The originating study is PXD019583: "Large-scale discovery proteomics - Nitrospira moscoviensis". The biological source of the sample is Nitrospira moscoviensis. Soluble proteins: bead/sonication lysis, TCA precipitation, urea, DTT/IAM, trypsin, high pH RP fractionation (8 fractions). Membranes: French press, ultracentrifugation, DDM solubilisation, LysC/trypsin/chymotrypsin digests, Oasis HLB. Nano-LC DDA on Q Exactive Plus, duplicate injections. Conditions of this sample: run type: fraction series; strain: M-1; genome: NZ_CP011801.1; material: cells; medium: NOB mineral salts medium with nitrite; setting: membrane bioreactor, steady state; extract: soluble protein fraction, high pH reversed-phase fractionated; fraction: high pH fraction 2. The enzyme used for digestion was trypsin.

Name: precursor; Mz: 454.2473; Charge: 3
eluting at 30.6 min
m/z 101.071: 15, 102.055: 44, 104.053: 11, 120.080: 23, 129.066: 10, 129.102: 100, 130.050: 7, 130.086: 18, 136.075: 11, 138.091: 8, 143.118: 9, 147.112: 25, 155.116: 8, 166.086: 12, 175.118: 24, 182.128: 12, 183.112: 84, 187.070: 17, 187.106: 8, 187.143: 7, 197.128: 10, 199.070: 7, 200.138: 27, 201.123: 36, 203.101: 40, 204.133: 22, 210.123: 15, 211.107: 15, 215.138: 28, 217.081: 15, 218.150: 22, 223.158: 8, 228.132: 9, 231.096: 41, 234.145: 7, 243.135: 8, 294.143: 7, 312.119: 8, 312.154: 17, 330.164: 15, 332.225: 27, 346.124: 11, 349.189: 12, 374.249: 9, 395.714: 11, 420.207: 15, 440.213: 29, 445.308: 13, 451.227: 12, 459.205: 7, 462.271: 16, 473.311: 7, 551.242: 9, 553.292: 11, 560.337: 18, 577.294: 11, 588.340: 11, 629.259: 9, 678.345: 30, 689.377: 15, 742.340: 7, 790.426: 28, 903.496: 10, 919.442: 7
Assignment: QVTELTEDIKGK
Chance of being right: 99%
Next best: n/a
Mods: none
Precursor error: -3.3 ppm
Matched intensity: 44%
Stretches of unproven order: Q1-V2, T3-E4
Ions assigned:
m/z 101.071: 15 <a1>, 102.055: 44 <immonium E>, 104.053: 11 <unknown>, 120.080: 23 <unknown>, 129.066: 10 <unknown>, 129.102: 100 <y1-H2O>, 130.050: 7 <unknown>, 130.086: 18 <y1-NH3>, 136.075: 11 <unknown>, 138.091: 8 <unknown>, 143.118: 9 <unknown>, 147.112: 25 <y1>, 155.116: 8 <unknown>, 166.086: 12 <unknown>, 175.118: 24 <unknown>, 182.128: 12 <unknown>, 183.112: 84 <unknown>, 187.070: 17 <unknown>, 187.106: 8 <y2-NH3>, 187.143: 7 <unknown>, 197.128: 10 <unknown>, 199.070: 7 <unknown>, 200.138: 27 <a2>, 201.123: 36 <unknown>, 203.101: 40 <unknown>, 204.133: 22 <y2>, 210.123: 15 <b2-H2O>, 211.107: 15 <b2-NH3>, 215.138: 28 <unknown>, 217.081: 15 <unknown>, 218.150: 22 <unknown>, 223.158: 8 <y4²⁺>, 228.132: 9 <b2>, 231.096: 41 <unknown>, 234.145: 7 <unknown>, 243.135: 8 <unknown>, 294.143: 7 <unknown>, 312.119: 8 <unknown>, 312.154: 17 <b3-NH3>, 330.164: 15 <unknown>, 332.225: 27 <y3>, 346.124: 11 <internal TED>, 349.189: 12 <unknown>, 374.249: 9 <unknown>, 395.714: 11 <y7²⁺>, 420.207: 15 <unknown>, 440.213: 29 <b4-H2O>, 445.308: 13 <y4>, 451.227: 12 <unknown>, 459.205: 7 <internal LTED>, 462.271: 16 <unknown>, 473.311: 7 <unknown>, 551.242: 9 <unknown>, 553.292: 11 <b5-H2O>, 560.337: 18 <y5>, 577.294: 11 <unknown>, 588.340: 11 <unknown>, 629.259: 9 <unknown>, 678.345: 30 <unknown>, 689.377: 15 <y6>, 742.340: 7 <unknown>, 790.426: 28 <y7>, 903.496: 10 <y8>, 919.442: 7 <unknown>
Apparently also in the isolation window: EVTDLMAK, charge 2, m/z 453.73; its peaks: 218.150: y2, 330.164: b3, 349.189: y3, 462.271: y4, 577.294: y5, 678.345: y6